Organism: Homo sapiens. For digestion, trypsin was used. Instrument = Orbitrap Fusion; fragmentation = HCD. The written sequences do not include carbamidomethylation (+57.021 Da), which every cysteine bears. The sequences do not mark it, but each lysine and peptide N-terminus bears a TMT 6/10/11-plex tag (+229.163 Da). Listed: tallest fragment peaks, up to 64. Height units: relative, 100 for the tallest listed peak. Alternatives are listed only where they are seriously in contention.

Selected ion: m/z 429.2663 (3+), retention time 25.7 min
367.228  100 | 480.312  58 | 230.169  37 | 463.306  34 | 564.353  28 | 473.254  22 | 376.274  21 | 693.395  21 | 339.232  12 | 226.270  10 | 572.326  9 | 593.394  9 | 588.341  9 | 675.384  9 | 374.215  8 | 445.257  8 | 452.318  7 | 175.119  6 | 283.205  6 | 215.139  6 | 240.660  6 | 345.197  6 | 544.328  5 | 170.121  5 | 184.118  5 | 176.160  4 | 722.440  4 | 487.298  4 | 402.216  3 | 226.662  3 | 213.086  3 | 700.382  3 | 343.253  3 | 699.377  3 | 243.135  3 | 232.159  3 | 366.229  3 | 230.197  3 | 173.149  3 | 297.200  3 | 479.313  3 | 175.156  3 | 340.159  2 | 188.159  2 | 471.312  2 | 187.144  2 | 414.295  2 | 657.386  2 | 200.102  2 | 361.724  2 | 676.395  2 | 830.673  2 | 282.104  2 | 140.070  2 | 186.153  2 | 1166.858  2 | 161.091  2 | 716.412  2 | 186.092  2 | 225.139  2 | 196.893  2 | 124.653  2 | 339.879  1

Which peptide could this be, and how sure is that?
HILETSK (0.99)

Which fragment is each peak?
* 376.274 = y1
* 463.306 = y2
* 232.159 = y2^2
* 564.353 = y3
* 693.395 = y4
* 367.228 = b1
* 184.118 = b1^2
* 480.312 = b2
* 240.660 = b2^2
* 593.394 = b3
* 297.200 = b3^2
* 722.440 = b4
* 361.724 = b4^2
* 675.384 = y4-H2O
* 339.232 = a1
* 452.318 = a2
* 215.139 = LE-CO internal
* 243.135 = LE internal
* 230.169 = cleaved tag

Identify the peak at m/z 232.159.
mz=232.159; ion=y2^2; description=the last 2 residues (SK), charge 2+

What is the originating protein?
Exportin-4 (XPO4, Q9C0E2), residues 56 to 62.